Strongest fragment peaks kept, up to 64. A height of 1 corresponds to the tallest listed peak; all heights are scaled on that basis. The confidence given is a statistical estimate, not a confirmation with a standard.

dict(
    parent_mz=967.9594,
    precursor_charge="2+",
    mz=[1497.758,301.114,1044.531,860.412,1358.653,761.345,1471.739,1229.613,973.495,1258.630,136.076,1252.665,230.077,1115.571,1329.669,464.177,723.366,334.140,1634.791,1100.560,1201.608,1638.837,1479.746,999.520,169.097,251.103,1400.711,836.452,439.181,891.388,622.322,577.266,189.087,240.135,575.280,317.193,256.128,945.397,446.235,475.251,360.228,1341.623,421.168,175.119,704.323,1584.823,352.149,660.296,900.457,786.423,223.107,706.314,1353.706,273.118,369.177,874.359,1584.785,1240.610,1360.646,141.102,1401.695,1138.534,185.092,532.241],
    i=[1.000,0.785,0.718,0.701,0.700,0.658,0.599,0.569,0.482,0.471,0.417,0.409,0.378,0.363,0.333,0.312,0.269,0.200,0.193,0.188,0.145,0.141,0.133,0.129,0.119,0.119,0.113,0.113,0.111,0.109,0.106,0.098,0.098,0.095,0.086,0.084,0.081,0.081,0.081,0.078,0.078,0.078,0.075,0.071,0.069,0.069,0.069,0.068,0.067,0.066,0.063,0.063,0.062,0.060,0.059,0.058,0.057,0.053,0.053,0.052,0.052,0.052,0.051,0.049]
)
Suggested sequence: NDAYLENAAIVGEEEAAR (secure, 99%)
Mods: none; Chemical formula: C81H127N23O32; Monoisotopic mass: 1933.9017 Da; Precursor mass error: +1.3 ppm; Share of listed intensity explained: 58%; Observed mass: 1933.904 Da
Interpreted peaks: 136.076: immonium Y, 175.119: y1, 230.077: b2, 273.118: a3, 301.114: b3, 317.193: y3, 446.235: y4, 464.177: b4, 575.280: y5, 577.266: b5, 704.323: y6, 761.345: y7, 860.412: y8, 874.359: b8-17, 891.388: b8, 945.397: b9-17, 973.495: y9, 1044.531: y10, 1115.571: y11, 1229.613: y12, 1341.623: y13-17, 1358.653: y13, 1360.646: b13, 1471.739: y14, 1634.791: y15

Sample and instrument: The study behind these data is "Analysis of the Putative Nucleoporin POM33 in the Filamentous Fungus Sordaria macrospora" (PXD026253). Organism of origin: Sordaria macrospora. Sample conditions: material: mycelium; medium: biomalt maize medium (BMM), liquid; time: 3 days growth; extract: anti-TagRFP-T pulldown, in-gel tryptic digest. Protease: trypsin. Source instrument: Q Exactive HF. Peaks come from MaxQuant's processed lists, in which most multiply charged fragments are given as 1+.